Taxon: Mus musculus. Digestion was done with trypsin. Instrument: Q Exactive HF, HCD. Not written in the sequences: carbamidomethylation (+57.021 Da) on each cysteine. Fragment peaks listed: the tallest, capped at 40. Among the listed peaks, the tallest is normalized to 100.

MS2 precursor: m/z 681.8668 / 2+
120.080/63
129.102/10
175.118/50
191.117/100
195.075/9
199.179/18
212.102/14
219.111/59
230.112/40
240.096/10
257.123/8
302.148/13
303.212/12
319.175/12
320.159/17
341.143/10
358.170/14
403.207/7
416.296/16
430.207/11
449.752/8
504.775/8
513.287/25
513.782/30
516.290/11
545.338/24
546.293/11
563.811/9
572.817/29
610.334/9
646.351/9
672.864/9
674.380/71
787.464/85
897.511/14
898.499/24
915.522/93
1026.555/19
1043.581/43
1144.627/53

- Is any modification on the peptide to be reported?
  No modifications to list.

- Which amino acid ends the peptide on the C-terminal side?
  Arginine, written R.

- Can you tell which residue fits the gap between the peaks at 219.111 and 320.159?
  A gap of 101.048 fits threonine (T), residue mass 101.048.

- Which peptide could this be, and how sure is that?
  #1 AFTQQIEELKR | near certain

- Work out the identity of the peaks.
  120.080 = Imm-F, 175.118 = y1, 191.117 = a2, 212.102 = int. TQ-H2O, 219.111 = b2, 230.112 = int. TQ, 257.123 = int. QQ, 302.148 = b3-H2O, 303.212 = y2, 320.159 = b3, 358.170 = int. TQQ, 416.296 = y3, 430.207 = b4-H2O, 449.752 = y7-NH3^2, 513.287 = y8-H2O^2, 513.782 = y8-NH3^2, 545.338 = y4, 563.811 = y9-H2O^2, 572.817 = y9^2, 646.351 = y10^2, 672.864 = precursor-H2O^2, 674.380 = y5, 787.464 = y6, 897.511 = y7-H2O, 898.499 = y7-NH3, 915.522 = y7, 1026.555 = y8-NH3, 1043.581 = y8, 1144.627 = y9

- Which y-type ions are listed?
  y1, y2, y3, y4, y5, y6, y7, y8, y9 and y10.

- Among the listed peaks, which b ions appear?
  b2 and b3.